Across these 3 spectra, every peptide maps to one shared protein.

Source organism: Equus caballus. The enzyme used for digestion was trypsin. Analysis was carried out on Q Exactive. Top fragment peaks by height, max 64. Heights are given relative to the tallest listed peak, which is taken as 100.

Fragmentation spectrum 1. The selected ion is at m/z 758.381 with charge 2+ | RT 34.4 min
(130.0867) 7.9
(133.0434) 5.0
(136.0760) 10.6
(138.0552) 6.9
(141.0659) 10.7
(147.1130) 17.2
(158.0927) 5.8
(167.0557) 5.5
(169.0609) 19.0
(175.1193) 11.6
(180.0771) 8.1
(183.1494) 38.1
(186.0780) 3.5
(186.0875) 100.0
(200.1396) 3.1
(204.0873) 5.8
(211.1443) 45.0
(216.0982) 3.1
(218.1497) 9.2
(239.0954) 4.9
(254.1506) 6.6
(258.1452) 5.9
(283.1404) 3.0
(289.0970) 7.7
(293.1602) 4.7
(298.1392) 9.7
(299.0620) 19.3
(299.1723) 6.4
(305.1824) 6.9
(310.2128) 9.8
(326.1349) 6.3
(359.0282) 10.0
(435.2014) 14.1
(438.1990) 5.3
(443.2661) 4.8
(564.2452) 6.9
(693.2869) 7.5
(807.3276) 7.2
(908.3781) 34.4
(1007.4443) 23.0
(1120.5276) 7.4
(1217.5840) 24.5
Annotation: 130.0867 y1-NH3, 133.0434 C(cam) immonium, 147.1130 y1, 158.0927 a2, 169.0609 b2-NH3, 183.1494 LP-CO internal, 186.0875 b2, 211.1443 LP internal, 216.0982 TN internal, 258.1452 y2-NH3, 289.0970 C(cam)Q internal, 299.1723 b3, 310.2128 PLV internal, 435.2014 y3, 564.2452 y4, 693.2869 y5, 807.3276 y6, 908.3781 y7, 1007.4443 y8, 1120.5276 y9, 1217.5840 y10
Candidate peptides:
  ANLPLVTNEEC(cam)QK | 99%

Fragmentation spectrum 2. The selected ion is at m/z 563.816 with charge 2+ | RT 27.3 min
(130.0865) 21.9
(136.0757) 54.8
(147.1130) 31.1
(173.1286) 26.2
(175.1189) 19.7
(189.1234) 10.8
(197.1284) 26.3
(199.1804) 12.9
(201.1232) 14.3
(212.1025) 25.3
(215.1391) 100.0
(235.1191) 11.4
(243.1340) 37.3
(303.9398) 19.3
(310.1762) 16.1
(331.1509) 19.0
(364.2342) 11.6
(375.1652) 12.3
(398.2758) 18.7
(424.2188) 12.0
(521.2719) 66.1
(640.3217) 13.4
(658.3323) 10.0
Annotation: 130.0865 y1-NH3, 136.0757 Y immonium, 147.1130 y1, 212.1025 PN internal, 215.1391 a2, 235.1191 HP internal, 243.1340 b2, 310.1762 y2, 364.2342 IIH internal, 375.1652 PNY internal, 424.2188 y3, 521.2719 y4, 658.3323 y5
Candidate peptides:
  EIIIHPNYK | 99%

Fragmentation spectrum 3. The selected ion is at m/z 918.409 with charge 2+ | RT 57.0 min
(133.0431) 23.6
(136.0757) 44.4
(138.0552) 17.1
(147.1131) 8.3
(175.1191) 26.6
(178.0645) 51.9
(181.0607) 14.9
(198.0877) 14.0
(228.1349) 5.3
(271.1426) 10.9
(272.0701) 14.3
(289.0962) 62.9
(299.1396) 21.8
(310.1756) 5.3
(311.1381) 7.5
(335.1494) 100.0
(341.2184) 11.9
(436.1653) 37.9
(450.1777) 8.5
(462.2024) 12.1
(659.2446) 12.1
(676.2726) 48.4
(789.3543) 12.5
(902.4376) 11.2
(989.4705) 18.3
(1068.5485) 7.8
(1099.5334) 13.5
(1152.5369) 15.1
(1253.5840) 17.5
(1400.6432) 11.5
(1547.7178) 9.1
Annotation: 133.0431 a1, 136.0757 Y immonium, 175.1191 y1, 272.0701 b2-NH3, 289.0962 b2, 335.1494 y2, 436.1653 b3, 450.1777 y3, 659.2446 y5-NH3, 676.2726 y5, 789.3543 y6, 902.4376 y7, 989.4705 y8, 1152.5369 y9, 1253.5840 y10, 1400.6432 y11, 1547.7178 y12
Candidate peptides:
  C(cam)QFFTYSLLPEDC(cam)R | 99%

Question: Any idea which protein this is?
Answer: Kallikrein B1 (KLKB1, A0A5F5PM23).

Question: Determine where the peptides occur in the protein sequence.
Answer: CQFFTYSLLPEDCR (688-701), EIIIHPNYK (828-836), ANLPLVTNEECQK (898-910).

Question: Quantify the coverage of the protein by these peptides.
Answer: The peptides include 36 of the 997 residues of the protein (4%).